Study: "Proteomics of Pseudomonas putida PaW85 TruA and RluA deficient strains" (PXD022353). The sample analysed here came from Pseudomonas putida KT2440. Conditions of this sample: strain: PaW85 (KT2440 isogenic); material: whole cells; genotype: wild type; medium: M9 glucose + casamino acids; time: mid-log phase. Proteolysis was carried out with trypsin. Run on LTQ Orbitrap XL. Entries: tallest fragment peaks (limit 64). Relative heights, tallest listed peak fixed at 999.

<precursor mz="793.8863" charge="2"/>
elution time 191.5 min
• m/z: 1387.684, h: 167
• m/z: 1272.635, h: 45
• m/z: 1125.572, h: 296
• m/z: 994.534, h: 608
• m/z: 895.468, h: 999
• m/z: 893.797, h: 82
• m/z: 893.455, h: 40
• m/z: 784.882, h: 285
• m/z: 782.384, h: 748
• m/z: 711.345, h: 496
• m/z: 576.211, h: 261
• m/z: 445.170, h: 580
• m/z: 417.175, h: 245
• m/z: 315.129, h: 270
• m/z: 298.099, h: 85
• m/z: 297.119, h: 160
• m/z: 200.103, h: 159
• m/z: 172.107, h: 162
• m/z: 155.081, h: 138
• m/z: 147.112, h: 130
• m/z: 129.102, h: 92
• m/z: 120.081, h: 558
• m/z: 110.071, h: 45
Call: QADFMVIAGTC(cam)FVK
Chance of being right: 99%
Monoisotopic mass: 1585.7633 Da; Mass error: -3.3 ppm; Share of listed intensity explained: 92%; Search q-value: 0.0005; Protein: NADH-quinone oxidoreductase subunit B (nuoB, Q88FH6)
Labelled peaks: F immonium 120.081, y(1)-18 129.102, y(1) 147.112, a(2) 172.107, b(2) 200.103, b(3)-18 297.119, b(3)-17 298.099, b(3) 315.129, b(4)-17 445.170, b(5)-17 576.211, y(6) 711.345, y(7) 782.384, parent-18^2 784.882, y(8) 895.468, y(9) 994.534, y(10) 1125.572, y(11) 1272.635, y(12) 1387.684